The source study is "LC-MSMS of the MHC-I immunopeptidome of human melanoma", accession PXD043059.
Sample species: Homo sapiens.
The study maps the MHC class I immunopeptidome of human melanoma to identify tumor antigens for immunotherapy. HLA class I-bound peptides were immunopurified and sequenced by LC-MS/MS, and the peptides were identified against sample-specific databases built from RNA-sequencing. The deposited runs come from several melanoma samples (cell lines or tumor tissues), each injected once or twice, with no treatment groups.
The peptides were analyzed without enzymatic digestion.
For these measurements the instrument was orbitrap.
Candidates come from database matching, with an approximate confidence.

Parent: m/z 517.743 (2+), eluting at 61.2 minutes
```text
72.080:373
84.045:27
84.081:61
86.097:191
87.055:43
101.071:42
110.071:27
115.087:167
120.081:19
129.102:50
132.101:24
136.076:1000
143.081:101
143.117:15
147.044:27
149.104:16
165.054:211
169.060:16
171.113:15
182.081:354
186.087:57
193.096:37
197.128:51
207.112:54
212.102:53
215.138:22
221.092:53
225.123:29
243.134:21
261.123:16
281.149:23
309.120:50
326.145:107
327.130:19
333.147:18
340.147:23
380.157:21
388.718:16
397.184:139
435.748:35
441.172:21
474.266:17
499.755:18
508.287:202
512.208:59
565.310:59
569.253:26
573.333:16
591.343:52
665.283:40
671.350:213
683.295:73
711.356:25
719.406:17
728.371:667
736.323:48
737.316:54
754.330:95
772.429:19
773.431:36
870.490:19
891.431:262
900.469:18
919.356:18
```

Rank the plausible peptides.
ELDPNNAVY (very high)

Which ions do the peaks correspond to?
y1 = 182.081, y2 = 281.149, b2 = 243.134, b5 = 569.253, b6 = 683.295, b7 = 754.330, b2-H2O = 225.123, b3-H2O = 340.147, b6-H2O = 665.283, b7-H2O = 736.323, b7-NH3 = 737.316, a2 = 215.138, int(AV-CO) = 143.117, int(AV) = 171.113, int(NA) = 186.087, int(PN) = 212.102, int(PNN) = 326.145, int(DPN) = 327.130, int(PNNA) = 397.184, int(DPNN) = 441.172, imm V = 72.080, imm E-H2O = 84.045, imm L/I = 86.097, imm N = 87.055, imm Y = 136.076

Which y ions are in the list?
y1 and y2.

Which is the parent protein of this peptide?
Small glutamine-rich tetratricopeptide repeat-containing protein beta (SGTB, Q96EQ0), residues 113 to 121.

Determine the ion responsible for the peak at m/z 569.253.
At m/z 569.253: b5, corresponding to the first 5 residues (ELDPN), charge 1+.